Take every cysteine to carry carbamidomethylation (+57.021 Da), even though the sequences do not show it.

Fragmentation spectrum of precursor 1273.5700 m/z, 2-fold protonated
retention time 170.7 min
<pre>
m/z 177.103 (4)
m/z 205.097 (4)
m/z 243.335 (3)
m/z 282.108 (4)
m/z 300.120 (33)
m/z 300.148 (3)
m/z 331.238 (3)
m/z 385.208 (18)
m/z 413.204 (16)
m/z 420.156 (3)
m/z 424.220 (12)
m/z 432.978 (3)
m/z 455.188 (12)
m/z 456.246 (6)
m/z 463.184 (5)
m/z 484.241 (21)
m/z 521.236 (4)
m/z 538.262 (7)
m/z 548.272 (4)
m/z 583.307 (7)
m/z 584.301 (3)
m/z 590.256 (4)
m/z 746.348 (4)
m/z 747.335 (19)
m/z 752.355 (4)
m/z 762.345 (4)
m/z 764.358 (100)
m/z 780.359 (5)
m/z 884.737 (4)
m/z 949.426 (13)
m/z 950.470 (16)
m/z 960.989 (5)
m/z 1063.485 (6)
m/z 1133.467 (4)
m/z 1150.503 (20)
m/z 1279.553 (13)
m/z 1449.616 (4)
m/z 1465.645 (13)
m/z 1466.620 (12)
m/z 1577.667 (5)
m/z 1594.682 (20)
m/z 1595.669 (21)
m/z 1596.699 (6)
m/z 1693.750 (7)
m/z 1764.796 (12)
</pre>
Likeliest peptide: [+43.0058]-FYPSDISVEWESNGQPENNYK
Est. probability: 90%
Elemental formula: C113H156N28O40
Monoisotopic mass: 2545.1034 Da
Mass error: +8.7 ppm
Explained intensity: 63%
Taxon: Homo sapiens
Peak labels: 424.22 -> y3 +NYK, 538.26 -> y4 +N, 764.36 -> y6 +PE, 949.43 -> y8 +GQ, 1063.49 -> y9 +N, 1150.50 -> y10 +S, 1279.55 -> y11 +E, 1465.65 -> y12 +W, 1594.68 -> y13 +E, 1693.75 -> y14 +V, 521.24 -> y4-NH3, 746.35 -> y6-H2O, 747.34 -> y6-NH3, 1577.67 -> y13-NH3, 282.11 -> internal-PSD-H2O, 300.12 -> internal-PSD, 413.20 -> internal-PSDI, 455.19 -> internal-PENN, 463.18 -> internal-YPSD

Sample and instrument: The sample under study is from Homo sapiens. Experimental condition: material: saphenous vein tissue; clinical group: normal saphenous vein; extract: 0.5 M NaCl extract. Ion dissociation was performed by HCD.